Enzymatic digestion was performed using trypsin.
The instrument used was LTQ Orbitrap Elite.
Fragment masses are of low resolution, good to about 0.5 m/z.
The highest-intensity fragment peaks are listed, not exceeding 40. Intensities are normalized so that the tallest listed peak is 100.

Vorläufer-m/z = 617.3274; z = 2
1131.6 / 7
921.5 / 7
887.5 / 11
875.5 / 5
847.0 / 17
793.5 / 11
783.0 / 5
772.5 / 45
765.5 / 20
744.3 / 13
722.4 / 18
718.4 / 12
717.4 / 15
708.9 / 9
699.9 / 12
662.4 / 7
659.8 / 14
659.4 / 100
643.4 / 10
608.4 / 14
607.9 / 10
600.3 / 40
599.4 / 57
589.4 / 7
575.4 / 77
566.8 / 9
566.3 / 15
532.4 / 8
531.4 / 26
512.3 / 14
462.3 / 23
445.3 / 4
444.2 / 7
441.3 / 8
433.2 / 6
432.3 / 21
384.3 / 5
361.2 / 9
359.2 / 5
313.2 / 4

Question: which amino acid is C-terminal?
That is leucine or isoleucine (L/I).

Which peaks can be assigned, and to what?
b_3: 313.2
b_4: 441.3
y_4-18: 444.2
y_4: 462.3
b_5: 512.3
y_5: 575.4
prec-18^2: 608.4
b_6: 659.4
y_6: 722.4
b_7: 772.5
y_7: 793.5
b_8: 887.5
y_8: 921.5

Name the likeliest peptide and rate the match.
AQLQAFLDSQL
Confidence in the match: secure, 99%

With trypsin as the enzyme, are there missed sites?
No site was missed.

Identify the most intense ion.
The peak at m/z 659.4 is the ion b_6, which here means the first 6 residues (AQLQAF), charge 1+.

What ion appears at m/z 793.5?
m/z 793.5 = y_7; the last 7 residues (AFLDSQL), charge 1+.

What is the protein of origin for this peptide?
Thioredoxin (BAE27_12765, A0A1E7YK87), residues 98 to 108.